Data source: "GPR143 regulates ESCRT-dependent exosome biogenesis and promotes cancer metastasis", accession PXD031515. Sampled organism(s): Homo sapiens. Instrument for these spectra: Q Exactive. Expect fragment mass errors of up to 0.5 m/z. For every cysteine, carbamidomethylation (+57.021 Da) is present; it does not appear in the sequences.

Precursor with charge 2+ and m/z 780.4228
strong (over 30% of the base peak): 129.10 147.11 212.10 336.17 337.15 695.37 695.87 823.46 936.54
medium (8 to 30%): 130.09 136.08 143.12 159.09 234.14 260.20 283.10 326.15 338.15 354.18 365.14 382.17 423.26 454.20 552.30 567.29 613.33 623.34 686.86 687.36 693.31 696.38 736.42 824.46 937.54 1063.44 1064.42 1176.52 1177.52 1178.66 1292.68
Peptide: [+42.0106]-QLVLPKKLHS[+79.9663]M[+15.9949]K
How sure: high, 99%
Mods: acetylation on the N-terminus, phosphorylation on S10 and oxidation on M11 | Chemical formula: C67H119N18O20PS | Mass error: +0.3 ppm | Intensity explained: 28% | Bond coverage: 4 of 11 | Observed mass: 1558.831 Da | Residues the ladder does not order: L2-V3, P5-M11
Peak identities:
129.10  y1-H2O+
143.12  a1+
147.11  y1+
365.14  b3-H2O+
613.33  y5-H3PO4+
693.31  y5-H2O+ or a6+
695.37  y11++
1064.42  y8+
1177.52  y9+
1178.66  y10-H3PO4+